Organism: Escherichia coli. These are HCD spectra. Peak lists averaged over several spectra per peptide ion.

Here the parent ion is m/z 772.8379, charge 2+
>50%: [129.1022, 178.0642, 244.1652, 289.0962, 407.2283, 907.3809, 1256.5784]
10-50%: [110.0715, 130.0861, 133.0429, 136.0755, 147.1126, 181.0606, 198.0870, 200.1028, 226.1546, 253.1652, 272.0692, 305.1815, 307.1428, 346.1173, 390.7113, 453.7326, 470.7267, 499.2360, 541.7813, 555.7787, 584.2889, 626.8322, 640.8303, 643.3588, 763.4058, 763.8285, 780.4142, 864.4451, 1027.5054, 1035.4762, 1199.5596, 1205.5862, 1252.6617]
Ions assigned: 147.1126 (y1 +K) | 244.1652 (y2 +P) | 407.2283 (y3 +Y) | 864.4451 (y7) | 1027.5054 (y8 +Y) | 1199.5596 (y10 +GD) | 1256.5784 (y11 +G) | 289.0962 (b2 +C(cam)Q) | 346.1173 (b3 +G) | 129.1022 (y1-H2O) | 130.0861 (y1-NH3) | 226.1546 (y2-H2O) | 272.0692 (b2-NH3) | 133.0429 (a1) | 763.8285 (prec-H2O++) | 136.0755 (imm. Y)
Likeliest peptide: C(cam)QGGDYTNEIYPK, 0.99
Elemental formula: C66H97N17O24S
Theoretical neutral mass: 1543.6613 Da
Matched intensity: 53%
Backbone bonds with an ion: 7 of 12
Protein: Aspartate-semialdehyde dehydrogenase (asd, P0A9Q9)
Residues: 72-84
Order not fixed by the main ion series: C1-Q2, G4-D5, T7-I10